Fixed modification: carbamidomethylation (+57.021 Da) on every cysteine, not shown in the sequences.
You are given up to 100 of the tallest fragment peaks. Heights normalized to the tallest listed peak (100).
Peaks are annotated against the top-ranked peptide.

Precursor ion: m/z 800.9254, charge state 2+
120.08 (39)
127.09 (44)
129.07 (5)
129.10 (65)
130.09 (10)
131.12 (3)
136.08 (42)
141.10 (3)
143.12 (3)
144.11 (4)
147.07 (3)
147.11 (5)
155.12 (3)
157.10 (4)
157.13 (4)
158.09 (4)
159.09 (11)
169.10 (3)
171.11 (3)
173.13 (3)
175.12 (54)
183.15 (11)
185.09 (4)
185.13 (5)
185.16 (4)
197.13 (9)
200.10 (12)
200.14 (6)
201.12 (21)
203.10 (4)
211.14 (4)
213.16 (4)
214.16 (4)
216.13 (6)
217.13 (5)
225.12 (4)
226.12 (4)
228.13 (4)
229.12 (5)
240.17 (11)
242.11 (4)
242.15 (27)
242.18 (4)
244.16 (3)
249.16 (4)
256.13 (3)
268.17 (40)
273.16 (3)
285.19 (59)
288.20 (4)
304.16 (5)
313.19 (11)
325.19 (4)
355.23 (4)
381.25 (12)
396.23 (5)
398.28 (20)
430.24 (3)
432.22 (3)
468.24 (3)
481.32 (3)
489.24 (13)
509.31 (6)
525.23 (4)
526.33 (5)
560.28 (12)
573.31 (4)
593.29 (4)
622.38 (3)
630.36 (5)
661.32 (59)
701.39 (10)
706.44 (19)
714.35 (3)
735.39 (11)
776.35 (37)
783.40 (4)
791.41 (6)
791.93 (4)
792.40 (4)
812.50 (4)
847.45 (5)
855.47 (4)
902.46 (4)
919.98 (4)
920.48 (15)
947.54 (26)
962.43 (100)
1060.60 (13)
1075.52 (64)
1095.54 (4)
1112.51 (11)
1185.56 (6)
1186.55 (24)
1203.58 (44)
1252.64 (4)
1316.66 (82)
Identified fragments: y8 (962.43) | y11 (1316.66) | y9 (1075.52) | y6 (661.32) | b2 (285.19) | y1 (175.12) | y10 (1203.58) | b2-NH3 (268.17) | y7 (776.35) | internal LQ (242.15) | y10-NH3 (1186.55) | b3 (398.28) | y4 (489.24) | y5 (560.28) | b3-NH3 (381.25) | immonium W (159.09) | b4-NH3 (509.31) | y10-H2O (1185.56) | y2 (304.16) | b4 (526.33) | internal AG (129.07) | y1-NH3 (158.09) | precursor-H2O(2+) (791.93) | y10-H2O(2+) (593.29) | internal LQ-CO (214.16) | internal LQI (355.23) | y3 (432.22)
First choice: IK(carb)LQIWDTAGQER (prob. 85%); or something unlisted (prob. 15%)
Modified residues: carbamylation on K2 | Monoisotopic mass: 1599.8369 Da | Matched intensity: 55% | Bonds covered: 11 of 12 | Observed mass: 1599.836 Da

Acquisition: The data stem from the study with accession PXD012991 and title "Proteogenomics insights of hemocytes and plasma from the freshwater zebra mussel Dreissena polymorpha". Origin (species): Dreissena polymorpha. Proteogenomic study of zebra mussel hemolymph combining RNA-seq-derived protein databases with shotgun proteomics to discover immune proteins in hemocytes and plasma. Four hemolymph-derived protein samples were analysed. The protease here was trypsin. The measurements were made on Q Exactive.